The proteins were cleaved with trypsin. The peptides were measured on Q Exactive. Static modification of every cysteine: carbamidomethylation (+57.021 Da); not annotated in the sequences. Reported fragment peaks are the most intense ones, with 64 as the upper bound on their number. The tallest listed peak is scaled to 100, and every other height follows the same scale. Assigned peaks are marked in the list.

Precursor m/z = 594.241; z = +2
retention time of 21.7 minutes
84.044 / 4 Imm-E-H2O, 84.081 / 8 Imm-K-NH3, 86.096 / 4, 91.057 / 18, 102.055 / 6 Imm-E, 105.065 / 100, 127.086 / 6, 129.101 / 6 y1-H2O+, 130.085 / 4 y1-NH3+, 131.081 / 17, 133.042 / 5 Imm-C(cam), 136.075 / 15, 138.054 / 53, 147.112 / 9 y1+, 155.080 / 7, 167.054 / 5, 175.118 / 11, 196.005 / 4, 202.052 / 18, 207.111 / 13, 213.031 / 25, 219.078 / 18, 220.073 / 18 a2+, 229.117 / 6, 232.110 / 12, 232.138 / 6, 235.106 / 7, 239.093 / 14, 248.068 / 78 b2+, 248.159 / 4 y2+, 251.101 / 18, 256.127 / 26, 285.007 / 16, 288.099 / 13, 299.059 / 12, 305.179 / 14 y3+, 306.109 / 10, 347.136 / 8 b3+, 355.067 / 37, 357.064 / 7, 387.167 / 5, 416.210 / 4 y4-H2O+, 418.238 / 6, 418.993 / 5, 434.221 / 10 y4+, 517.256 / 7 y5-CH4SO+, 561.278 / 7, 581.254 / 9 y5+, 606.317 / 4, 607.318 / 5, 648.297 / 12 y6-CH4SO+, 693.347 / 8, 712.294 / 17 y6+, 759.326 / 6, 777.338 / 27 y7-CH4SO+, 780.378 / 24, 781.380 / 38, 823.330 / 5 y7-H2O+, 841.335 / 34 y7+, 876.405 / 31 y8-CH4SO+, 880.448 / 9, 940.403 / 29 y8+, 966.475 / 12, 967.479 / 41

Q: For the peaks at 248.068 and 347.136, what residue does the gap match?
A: Taking the difference yields 99.068, in agreement with valine (V), residue mass 99.068.

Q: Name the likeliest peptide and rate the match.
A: SCVEMM(ox)EGTK
How sure: 95%
Apparently also in the isolation window: AM(ox)SVSSSSSGIR (2+, m/z 592.78): 175.118 -> y1+, 219.078 -> b2+, 306.109 -> b3+, 606.317 -> y6+, 693.347 -> y7+, 780.378 -> y8+, 966.475 -> y10+